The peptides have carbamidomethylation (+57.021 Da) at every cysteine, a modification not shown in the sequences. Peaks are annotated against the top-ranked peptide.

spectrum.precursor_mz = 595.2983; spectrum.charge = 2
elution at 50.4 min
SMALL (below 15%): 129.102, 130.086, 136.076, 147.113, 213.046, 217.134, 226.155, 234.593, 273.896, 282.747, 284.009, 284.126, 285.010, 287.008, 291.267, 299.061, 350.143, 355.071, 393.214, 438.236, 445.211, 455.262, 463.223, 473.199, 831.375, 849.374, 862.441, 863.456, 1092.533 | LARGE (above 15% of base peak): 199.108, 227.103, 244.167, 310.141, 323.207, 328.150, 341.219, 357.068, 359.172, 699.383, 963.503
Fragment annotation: y1-H2O (129.102) | y1-NH3 (130.086) | imm Y (136.076) | y1 (147.113) | a2 (199.108) | y2-H2O (226.155) | b2 (227.103) | y2 (244.167) | b3-H2O (310.141) | y3-H2O (323.207) | b3 (328.150) | y3 (341.219) | int PFN (359.172) | y4-NH3 (438.236) | y4 (455.262) | b4-H2O (473.199) | y6 (699.383) | b7-H2O (831.375) | b7 (849.374) | y7 (862.441) | y8 (963.503) | y9 (1092.533)
Peptide call: PETYPFNPPK (99%)
From protein: Ubiquitin-conjugating enzyme E2 K (UBE2K, P61086) | Taxon: Homo sapiens | Order not shown by the fragments: P5-F6

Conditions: The sample under study is from Homo sapiens. Fragmentation was carried out by HCD.